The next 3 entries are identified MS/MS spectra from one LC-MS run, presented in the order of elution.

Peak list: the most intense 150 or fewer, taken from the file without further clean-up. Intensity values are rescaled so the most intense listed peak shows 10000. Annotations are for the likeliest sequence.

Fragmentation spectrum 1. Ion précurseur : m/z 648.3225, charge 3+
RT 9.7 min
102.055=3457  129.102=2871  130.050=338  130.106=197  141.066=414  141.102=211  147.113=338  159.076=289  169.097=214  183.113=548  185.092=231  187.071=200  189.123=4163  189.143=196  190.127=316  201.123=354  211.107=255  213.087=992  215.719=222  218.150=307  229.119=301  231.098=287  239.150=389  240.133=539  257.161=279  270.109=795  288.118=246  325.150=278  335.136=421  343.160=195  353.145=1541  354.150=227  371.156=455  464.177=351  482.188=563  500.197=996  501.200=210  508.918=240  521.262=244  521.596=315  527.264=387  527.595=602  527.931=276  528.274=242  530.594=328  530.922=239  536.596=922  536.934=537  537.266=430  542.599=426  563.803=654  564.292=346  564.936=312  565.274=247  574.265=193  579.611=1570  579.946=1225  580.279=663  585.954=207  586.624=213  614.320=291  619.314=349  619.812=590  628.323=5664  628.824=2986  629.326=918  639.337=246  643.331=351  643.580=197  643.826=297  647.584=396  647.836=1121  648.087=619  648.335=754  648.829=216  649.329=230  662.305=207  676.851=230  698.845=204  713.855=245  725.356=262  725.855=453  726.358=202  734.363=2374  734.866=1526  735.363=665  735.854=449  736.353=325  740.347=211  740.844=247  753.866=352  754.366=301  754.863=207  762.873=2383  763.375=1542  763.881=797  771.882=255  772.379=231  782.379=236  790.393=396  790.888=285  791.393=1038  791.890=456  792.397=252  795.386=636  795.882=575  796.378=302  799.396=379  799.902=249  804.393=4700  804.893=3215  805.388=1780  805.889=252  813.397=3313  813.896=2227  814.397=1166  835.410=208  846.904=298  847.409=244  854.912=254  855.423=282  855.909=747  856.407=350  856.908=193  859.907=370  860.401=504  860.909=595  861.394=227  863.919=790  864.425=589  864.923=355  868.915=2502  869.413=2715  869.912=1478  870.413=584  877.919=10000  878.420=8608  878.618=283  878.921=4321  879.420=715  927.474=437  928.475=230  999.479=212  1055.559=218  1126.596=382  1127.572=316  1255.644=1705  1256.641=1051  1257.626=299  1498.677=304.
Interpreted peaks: y2 = 189.123; b2 = 257.161; b8 = 1055.559; b9 = 1126.596; b9++ = 563.803; b10 = 1255.644; b10++ = 628.323; b11++ = 676.851; b12++ = 734.363; b13++ = 762.873; b14++ = 813.397; b15++ = 877.919; b2-H2O = 239.150; b2-NH3 = 240.133; b10-H2O++ = 619.314; b10-NH3++ = 619.812; b12-H2O++ = 725.356; b12-NH3++ = 725.855; b13-H2O++ = 753.866; b14-H2O++ = 804.393; b15-H2O++ = 868.915; internal GT-H2O = 141.066; internal GT = 159.076; internal PD-CO = 185.092; internal EV-CO = 201.123; internal EV-H2O = 211.107; internal PD = 213.087; internal EV = 229.119; internal TE = 231.098; internal PDG = 270.109; internal GTE = 288.118; internal PDGT = 371.156; internal PDGTE = 500.197; imm(E) = 102.055; y2 iso1 = 190.127; internal PDGTE iso1 = 501.200; b10++ iso1 = 628.824; b10++ iso2 = 629.326; b12-NH3++ iso1 = 726.358; b12++ iso1 = 734.866; b12++ iso2 = 735.363; b13-H2O++ iso1 = 754.366; b13-H2O++ iso2 = 754.863; b13++ iso1 = 763.375; b13++ iso2 = 763.881; b14-H2O++ iso1 = 804.893; b14-H2O++ iso2 = 805.388; b14-H2O++ iso3 = 805.889; b14++ iso1 = 813.896; b14++ iso2 = 814.397; b15-H2O++ iso1 = 869.413; b15-H2O++ iso2 = 869.912; b15-H2O++ iso3 = 870.413; b15++ iso1 = 878.420; b15++ iso2 = 878.921; b15++ iso3 = 879.420; b10 iso1 = 1256.641
Candidate peptides: {"KQKQREEQAEPDGTEVA": "high"}
Formula: C79H131N25O32
Error: +3.3 ppm
Explained intensity: 69%
Backbone bonds with an ion: 9 of 16
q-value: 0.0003
Neutral mass: 1941.946 Da

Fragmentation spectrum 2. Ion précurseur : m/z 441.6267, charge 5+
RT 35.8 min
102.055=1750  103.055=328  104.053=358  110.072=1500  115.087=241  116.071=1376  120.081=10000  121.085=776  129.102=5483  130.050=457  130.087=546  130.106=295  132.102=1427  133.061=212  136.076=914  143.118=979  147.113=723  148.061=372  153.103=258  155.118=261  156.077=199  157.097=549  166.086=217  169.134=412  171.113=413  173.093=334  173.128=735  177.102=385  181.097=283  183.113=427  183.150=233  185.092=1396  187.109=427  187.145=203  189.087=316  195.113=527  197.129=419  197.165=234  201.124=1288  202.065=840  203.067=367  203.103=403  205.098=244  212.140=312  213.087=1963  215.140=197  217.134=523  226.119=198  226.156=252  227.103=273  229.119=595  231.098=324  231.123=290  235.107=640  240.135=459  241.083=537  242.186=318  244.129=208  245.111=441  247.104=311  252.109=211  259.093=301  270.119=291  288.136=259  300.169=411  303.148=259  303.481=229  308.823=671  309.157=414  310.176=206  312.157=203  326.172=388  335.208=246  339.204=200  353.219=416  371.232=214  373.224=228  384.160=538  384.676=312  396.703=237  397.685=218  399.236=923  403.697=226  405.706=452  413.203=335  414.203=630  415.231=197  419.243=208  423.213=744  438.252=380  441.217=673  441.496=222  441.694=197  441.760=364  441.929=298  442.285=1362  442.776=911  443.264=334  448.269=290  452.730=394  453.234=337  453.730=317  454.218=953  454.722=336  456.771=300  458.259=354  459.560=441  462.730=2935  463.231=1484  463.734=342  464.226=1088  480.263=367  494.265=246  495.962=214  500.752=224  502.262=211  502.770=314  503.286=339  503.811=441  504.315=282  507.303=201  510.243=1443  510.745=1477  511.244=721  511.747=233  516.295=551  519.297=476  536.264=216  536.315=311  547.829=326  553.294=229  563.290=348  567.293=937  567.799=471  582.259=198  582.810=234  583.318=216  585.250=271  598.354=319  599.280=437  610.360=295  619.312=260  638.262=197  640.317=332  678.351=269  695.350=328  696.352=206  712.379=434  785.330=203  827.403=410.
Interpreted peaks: y1 = 133.061; y2 = 247.104; y3 = 384.160; y5 = 599.280; y6 = 712.379; y7 = 827.403; y7++ = 414.203; y8++ = 462.730; y8+++ = 308.823; y9++ = 536.264; b2 = 242.186; b4 = 519.297; b7++ = 438.252; b8++ = 502.770; b9++ = 567.293; y5-NH3 = 582.259; y6-NH3 = 695.350; y8-NH3++ = 454.218; b3-NH3 = 339.204; b4-NH3 = 502.262; b8-NH3++ = 494.265; internal PDL = 326.172; internal PDLS = 413.203; imm(E) = 102.055; imm(H) = 110.072; imm(F) = 120.081; imm(Y) = 136.076; imm(F) iso1 = 121.085; y8+++ iso1 = 309.157; y8-NH3++ iso1 = 454.722; y8++ iso1 = 463.231; y8++ iso2 = 463.734; b9++ iso1 = 567.799; y6-NH3 iso1 = 696.352
Candidate peptides: {"KLNYKVEEEFPDLSKHNN": "high"}
Formula: C98H150N26O32
Error: +2.8 ppm
Explained intensity: 35%
Backbone bonds with an ion: 12 of 17
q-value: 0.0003
Source protein: creatine kinase (C7ASM1)
Neutral mass: 2203.097 Da

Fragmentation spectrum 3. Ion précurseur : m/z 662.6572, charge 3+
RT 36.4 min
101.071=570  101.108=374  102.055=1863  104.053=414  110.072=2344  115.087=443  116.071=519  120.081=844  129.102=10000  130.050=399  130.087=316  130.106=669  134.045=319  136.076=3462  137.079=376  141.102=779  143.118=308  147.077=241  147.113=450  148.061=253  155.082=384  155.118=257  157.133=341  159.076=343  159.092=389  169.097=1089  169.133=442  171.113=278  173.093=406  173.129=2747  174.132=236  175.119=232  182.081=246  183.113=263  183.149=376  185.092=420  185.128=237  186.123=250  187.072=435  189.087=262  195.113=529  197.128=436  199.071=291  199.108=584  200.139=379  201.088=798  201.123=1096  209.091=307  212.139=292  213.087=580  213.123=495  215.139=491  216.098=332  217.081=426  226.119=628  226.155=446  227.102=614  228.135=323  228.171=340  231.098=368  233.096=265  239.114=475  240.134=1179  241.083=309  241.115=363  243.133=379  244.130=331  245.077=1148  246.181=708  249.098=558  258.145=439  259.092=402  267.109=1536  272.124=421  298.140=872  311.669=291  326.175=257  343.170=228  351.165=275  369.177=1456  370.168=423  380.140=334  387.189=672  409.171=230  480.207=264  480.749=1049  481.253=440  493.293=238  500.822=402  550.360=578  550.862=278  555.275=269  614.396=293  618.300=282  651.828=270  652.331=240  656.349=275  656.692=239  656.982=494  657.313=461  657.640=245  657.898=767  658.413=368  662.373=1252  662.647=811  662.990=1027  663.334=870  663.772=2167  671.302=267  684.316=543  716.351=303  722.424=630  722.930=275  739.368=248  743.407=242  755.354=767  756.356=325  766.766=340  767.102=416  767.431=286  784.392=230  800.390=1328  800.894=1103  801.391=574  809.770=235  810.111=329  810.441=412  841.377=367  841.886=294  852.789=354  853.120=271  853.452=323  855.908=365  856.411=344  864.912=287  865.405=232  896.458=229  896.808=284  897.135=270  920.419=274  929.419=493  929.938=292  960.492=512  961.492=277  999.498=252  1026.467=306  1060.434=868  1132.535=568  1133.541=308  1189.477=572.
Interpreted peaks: y1 = 134.045; y5 = 618.300; y7 = 960.492; y7++ = 480.749; y9 = 1132.535; y11++ = 651.828; y12++ = 716.351; y14++ = 800.390; y15++ = 864.912; y16++ = 929.419; b2 = 258.145; b3 = 387.189; b5 = 555.275; b6 = 684.316; b7 = 755.354; b10 = 1026.467; y2-H2O = 245.077; y15-H2O++ = 855.908; y16-H2O++ = 920.419; b2-H2O = 240.134; b2-NH3 = 241.115; b3-H2O = 369.177; b3-NH3 = 370.168; b3-H2O++ = 185.092; a1 = 101.108; p-NH3+++ = 656.982; internal AVG = 228.135; internal AEA = 272.124; internal EPA = 298.140; imm(E) = 102.055; imm(W) = 159.092; y7++ iso1 = 481.253; y11++ iso1 = 652.331; p-NH3+++ iso1 = 657.313; b7 iso1 = 756.356; y14++ iso1 = 800.894; y14++ iso2 = 801.391; y15-H2O++ iso1 = 856.411; y7 iso1 = 961.492; y9 iso1 = 1133.541
Candidate peptides: {"KEEPAEAVGDWRKNIED": "high"}
Formula: C85H132N24O31
Error: +0.4 ppm
Explained intensity: 26%
Backbone bonds with an ion: 10 of 16
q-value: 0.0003
Source protein: Troponin I (B9VJM2)
Neutral mass: 1984.950 Da

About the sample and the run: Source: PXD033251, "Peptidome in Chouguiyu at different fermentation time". Derived from Siniperca chuatsi. The study profiles the peptidome of Chouguiyu, a traditional fermented mandarin fish, after 0, 4 and 8 days of fermentation, with three samples per time point. It aims to identify ACE inhibitory peptides, their precursor proteins, and the microbes whose proteases may form them. Fish homogenised in 0.01 M HCl, ethanol precipitation of protein, desalting, lyophilisation, Oasis HLB and MCX cleanup; Easy-nLC 1200 C18 90 min gradient, Q Exactive HF-X positive mode, m/z 350-1500, data-dependent top-20 MS/MS. Conditions of this sample: material: fermented fish (Chouguiyu); treatment: spontaneous fermentation; time: 8 days fermentation; extract: peptide extract (0.01 M HCl, ethanol deproteinised). Sample preparation did not include digestion with a protease. Fragment ions were generated by HCD.